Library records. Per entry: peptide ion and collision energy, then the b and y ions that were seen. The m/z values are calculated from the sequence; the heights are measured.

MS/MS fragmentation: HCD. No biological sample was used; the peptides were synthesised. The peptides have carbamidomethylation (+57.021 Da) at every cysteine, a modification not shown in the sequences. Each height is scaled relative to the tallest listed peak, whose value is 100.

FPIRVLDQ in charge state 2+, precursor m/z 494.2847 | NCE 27
147.08:27 [y_1]
245.13:11 [b_2]
262.10:26 [y_2]
358.21:2 [b_3]
375.19:2 [y_3]
420.75:100 [y_7^2]
421.25:49 [b_7^2]
474.26:1 [y_4]
514.31:6 [b_4]
613.38:6 [b_5]
630.36:17 [y_5]
726.47:23 [b_6]
743.44:46 [y_6]
840.49:50 [y_7]
841.49:56 [b_7]

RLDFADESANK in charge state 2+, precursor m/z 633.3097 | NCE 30
147.11:41 [y_1]
261.16:62 [y_2]
270.19:3 [b_2]
332.19:16 [y_3]
385.22:47 [b_3]
419.22:29 [y_4]
424.20:4 [b_7^2]
467.72:8 [b_8^2]
532.29:9 [b_4]
548.27:37 [y_5]
603.32:19 [b_5]
663.29:2 [y_6]
718.35:100 [b_6]
734.33:2 [y_7]
847.39:60 [b_7]
881.40:20 [y_8]
934.43:49 [b_8]
996.43:3 [y_9]
1005.46:99 [b_9]
1109.51:3 [y_10]
1119.51:59 [b_10]

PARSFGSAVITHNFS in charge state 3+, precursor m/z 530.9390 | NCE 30
106.05:18 [y_1]
169.10:3 [b_2]
253.12:6 [y_2]
280.15:3 [b_5^2]
308.66:6 [b_6^2]
325.20:4 [b_3]
352.18:24 [b_7^2]
359.68:8 [y_6^2]
367.16:4 [y_3]
387.70:46 [b_8^2]
409.21:7 [y_7^2]
412.23:2 [b_4]
437.23:12 [b_9^2]
488.25:3 [y_9^2]
493.77:7 [b_10^2]
504.22:23 [y_4]
544.30:5 [b_11^2]
559.30:5 [b_5]
605.27:43 [y_5]
612.83:6 [b_12^2]
616.32:16 [b_6]
669.85:27 [b_13^2]
703.35:34 [b_7]
718.35:52 [y_6]
743.38:6 [b_14^2]
774.39:100 [b_8]
817.42:20 [y_7]
873.46:35 [b_9]
888.46:5 [y_8]
986.54:3 [b_10]
1087.59:4 [b_11]

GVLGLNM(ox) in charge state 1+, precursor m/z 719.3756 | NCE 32
157.10:6 [b_2]
166.05:24 [y_1]
270.18:8 [b_3]
280.10:100 [y_2]
327.20:25 [b_4]
393.18:13 [y_3]
450.20:16 [y_4]
563.29:15 [y_5]

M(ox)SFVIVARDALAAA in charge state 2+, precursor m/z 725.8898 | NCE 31
161.09:32 [y_2]
232.13:11 [y_3]
235.07:100 [b_2]
382.14:86 [b_3]
429.25:2 [y_9^2]
460.75:2 [b_8^2]
481.21:40 [b_4]
518.27:23 [b_9^2]
531.28:2 [y_6]
553.79:3 [b_10^2]
594.30:13 [b_5]
610.33:17 [b_11^2]
645.85:6 [b_12^2]
681.37:2 [b_13^2]
687.38:9 [y_7]
693.36:3 [b_6]
758.42:27 [y_8]
857.48:47 [y_9]
920.50:2 [b_8]
970.57:64 [y_10]
1035.53:8 [b_9]
1069.64:35 [y_11]
1216.70:14 [y_12]
1219.65:13 [b_11]
1290.69:8 [b_12]
1303.74:4 [y_13]